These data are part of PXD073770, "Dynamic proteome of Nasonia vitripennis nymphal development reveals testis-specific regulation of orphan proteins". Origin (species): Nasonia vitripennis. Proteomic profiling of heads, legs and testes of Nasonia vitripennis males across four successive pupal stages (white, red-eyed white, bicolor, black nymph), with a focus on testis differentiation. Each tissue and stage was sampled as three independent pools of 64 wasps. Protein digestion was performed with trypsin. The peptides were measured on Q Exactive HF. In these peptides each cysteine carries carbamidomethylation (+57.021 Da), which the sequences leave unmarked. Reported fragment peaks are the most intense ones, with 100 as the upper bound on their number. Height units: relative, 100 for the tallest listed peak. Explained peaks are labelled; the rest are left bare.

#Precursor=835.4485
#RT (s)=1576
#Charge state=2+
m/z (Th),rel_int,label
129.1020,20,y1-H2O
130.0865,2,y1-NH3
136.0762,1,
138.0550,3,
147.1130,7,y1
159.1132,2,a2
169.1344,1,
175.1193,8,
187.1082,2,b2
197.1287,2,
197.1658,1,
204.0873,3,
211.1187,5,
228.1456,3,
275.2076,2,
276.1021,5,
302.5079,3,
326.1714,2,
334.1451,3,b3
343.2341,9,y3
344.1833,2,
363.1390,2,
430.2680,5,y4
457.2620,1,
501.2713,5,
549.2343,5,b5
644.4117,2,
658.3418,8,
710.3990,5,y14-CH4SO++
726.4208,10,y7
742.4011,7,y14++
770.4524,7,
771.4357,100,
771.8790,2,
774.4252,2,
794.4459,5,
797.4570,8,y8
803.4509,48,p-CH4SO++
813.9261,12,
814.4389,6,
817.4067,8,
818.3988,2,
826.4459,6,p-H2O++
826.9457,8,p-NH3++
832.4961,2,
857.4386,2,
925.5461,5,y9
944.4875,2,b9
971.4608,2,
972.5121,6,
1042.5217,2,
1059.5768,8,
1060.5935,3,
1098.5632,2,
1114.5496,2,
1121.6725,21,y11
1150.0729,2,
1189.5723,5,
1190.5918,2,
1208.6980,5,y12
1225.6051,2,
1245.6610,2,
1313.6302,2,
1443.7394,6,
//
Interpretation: SVM[+15.9949]QSPVKAPAQSPVK 0.99
Chemical formula: C72H124N20O23S
Error: -2.7 ppm
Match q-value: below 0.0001
Source protein: Uncharacterized protein (A0A7M7LJU2)
Order not fixed by the main ion series: S1-V2, P6-V7, P10-Q12, P14-V15